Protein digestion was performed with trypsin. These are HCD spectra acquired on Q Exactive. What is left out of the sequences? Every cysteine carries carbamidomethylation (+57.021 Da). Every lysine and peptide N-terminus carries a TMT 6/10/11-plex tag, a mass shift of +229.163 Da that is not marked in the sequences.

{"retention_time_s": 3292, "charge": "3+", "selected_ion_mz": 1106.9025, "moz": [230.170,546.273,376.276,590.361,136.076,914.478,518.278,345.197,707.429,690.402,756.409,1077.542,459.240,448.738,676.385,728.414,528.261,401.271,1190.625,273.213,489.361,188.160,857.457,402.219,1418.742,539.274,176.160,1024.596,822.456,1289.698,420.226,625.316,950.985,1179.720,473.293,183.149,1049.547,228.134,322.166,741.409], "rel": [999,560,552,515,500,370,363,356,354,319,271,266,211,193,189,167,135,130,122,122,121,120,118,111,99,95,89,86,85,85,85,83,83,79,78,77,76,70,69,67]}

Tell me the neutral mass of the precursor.
It comes to 3317.686 Da, via (m/z − 1.00728) × 3.

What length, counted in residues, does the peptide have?
Peptide length = 23 residues.

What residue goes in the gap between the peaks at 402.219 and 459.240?
The gap amounts to 57.021; the matching residue is glycine (G) at residue mass 57.021.

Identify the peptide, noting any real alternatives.
DGGSPITGYLVEYQEEGDKDW[Dioxidation]IK
Est. probability: 90%

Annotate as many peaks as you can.
376.276 = y(1), 489.361 = y(2), 707.429 = y(3), 822.456 = y(4), 1179.720 = y(5), 590.361 = y(5)(2+), 676.385 = y(7)(2+), 950.985 = y(11)(2+), 345.197 = b(1), 402.219 = b(2), 459.240 = b(3), 546.273 = b(4), 756.409 = b(6), 857.457 = b(7), 914.478 = b(8), 1077.542 = b(9), 1190.625 = b(10), 1289.698 = b(11), 1418.742 = b(12), 690.402 = y(3)-NH3, 528.261 = b(4)-H2O, 625.316 = b(5)-H2O, 518.278 = a(4), 728.414 = a(6), 1049.547 = a(9), 473.293 = DK internal, 136.076 = imm. Y, 230.170 = intact tag

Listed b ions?
b1, b2, b3, b4, b6, b7, b8, b9, b10, b11 and b12.

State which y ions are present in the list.
y1, y2, y3, y4, y5, y7 and y11.

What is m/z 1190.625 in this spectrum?
The peak at m/z 1190.625 is b(10): the first 10 residues (DGGSPITGYL), charge 1+.